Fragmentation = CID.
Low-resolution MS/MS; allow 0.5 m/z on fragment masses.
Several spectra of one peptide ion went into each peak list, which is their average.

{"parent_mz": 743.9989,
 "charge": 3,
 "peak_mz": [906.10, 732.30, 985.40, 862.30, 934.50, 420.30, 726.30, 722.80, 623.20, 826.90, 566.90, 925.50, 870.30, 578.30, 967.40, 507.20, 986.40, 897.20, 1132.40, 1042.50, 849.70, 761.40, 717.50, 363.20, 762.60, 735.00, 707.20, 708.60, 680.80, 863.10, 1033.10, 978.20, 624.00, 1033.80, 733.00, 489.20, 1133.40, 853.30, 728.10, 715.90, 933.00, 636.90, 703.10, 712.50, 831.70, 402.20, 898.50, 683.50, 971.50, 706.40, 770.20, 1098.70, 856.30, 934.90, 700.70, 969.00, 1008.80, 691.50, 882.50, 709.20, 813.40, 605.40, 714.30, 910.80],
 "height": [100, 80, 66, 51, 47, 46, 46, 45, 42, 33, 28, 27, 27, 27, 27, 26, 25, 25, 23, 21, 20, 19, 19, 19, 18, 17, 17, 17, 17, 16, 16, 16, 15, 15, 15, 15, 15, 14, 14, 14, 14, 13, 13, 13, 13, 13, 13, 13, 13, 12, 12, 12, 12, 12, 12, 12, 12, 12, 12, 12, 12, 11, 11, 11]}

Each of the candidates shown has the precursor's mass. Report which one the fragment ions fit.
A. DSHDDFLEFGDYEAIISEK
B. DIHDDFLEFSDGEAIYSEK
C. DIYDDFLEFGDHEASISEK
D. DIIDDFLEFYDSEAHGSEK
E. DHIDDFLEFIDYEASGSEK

Best fit: E

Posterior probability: 0.99
Assigned peaks:
y3+: 363.20
y4-H2O+: 402.20
y4+: 420.30
y5-H2O+: 489.20
y5+: 507.20
b9++: 566.90
y6+: 578.30
y11++ or b10++: 623.20
b11++: 680.80
y7+: 707.20
b13++: 826.90
y8-NH3+ or b14-H2O++: 853.30
b7+: 856.30
b14++: 862.30
y8+: 870.30
b15++: 906.10
b16-H2O++: 925.50
y16++: 933.00
b16++: 934.50
b8-H2O+ or y9-H2O+: 967.40
b17-H2O++: 969.00
b17++: 978.20
y9+ or b8+: 985.40
b18++: 1042.50
b9+: 1132.40
b9+ M+1: 1133.40